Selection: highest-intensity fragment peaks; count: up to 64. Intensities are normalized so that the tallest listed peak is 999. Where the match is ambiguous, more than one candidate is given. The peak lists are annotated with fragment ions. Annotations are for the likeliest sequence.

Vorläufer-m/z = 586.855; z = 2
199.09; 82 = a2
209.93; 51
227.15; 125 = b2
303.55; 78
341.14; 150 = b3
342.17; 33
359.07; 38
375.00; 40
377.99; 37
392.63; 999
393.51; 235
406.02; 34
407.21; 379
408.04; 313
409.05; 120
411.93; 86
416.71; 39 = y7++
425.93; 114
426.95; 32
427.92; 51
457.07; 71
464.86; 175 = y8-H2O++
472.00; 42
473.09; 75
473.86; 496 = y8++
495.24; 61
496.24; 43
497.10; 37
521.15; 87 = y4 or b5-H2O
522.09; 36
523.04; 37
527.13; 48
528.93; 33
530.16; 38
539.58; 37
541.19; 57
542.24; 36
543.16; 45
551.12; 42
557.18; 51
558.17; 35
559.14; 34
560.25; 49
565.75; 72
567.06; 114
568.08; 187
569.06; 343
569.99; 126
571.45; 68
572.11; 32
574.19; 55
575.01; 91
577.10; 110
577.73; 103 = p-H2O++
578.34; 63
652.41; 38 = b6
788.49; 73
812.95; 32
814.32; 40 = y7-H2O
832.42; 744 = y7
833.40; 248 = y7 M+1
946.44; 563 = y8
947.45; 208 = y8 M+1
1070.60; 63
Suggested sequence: LLNPTILNFK - 98%
Modified residues: none; Molecular formula: C56H93N13O14; Calculated monoisotopic mass: 1171.6965 Da; Bonds covered: 3 of 9; From protein: AT03632p (Dmel\CG6310, Q8T4C9); Organism: Drosophila melanogaster; Observed mass: 1171.695 Da; Residues whose order the peaks leave open: P4-I6, L7-K10

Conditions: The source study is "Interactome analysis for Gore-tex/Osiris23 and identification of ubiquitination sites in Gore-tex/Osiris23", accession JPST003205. The origin of the sample is Drosophila melanogaster. Experimental condition: strain: Schneider 2 (S2) cells; material: cultured cells; medium: Sf-900II serum-free medium. The digest was prepared with trypsin. The fragment scans are low resolution (about ±0.5 m/z).